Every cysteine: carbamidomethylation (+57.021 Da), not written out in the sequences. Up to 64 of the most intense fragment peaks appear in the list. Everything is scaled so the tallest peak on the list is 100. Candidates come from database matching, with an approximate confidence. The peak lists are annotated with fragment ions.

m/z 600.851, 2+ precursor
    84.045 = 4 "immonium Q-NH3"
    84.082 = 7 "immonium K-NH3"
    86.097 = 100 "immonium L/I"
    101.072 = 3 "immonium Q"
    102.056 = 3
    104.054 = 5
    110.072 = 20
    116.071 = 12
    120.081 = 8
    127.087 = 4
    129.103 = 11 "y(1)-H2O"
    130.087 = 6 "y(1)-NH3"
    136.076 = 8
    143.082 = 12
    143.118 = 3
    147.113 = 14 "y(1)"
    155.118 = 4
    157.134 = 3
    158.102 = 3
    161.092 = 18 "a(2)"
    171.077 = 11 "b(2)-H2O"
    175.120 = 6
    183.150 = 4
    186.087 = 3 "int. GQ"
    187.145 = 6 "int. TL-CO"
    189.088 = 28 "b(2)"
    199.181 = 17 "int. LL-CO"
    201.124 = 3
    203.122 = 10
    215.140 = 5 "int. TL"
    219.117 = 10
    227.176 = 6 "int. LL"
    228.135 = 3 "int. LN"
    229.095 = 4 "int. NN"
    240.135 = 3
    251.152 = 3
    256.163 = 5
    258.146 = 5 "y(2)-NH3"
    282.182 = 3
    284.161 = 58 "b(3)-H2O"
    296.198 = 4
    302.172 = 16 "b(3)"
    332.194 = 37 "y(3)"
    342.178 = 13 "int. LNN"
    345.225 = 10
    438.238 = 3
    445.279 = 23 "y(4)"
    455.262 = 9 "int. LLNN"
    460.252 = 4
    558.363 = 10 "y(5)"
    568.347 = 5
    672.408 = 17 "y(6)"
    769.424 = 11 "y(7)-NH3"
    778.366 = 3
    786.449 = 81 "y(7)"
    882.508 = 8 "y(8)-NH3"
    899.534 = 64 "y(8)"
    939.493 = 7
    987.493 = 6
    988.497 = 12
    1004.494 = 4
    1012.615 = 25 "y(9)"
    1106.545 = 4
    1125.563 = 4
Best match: STLLNNLLGQK (0.99)
Mods: none; Molecular formula: C52H93N15O17; Matched intensity: 76%; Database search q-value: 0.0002; Observed mass: 1199.687 Da

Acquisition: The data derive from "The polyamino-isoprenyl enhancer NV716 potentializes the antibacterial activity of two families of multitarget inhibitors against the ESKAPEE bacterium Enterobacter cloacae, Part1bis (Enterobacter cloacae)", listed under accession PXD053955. The sample was taken from Enterobacter cloacae. Conditions of this sample: strain: ATCC 23355; material: cell lysate; extract: streptavidin enrichment of click-labelled proteins. Proteolysis was carried out with trypsin. Source instrument: Q Exactive Plus. The software merged each recognised isotope cluster into one peak at charge 1.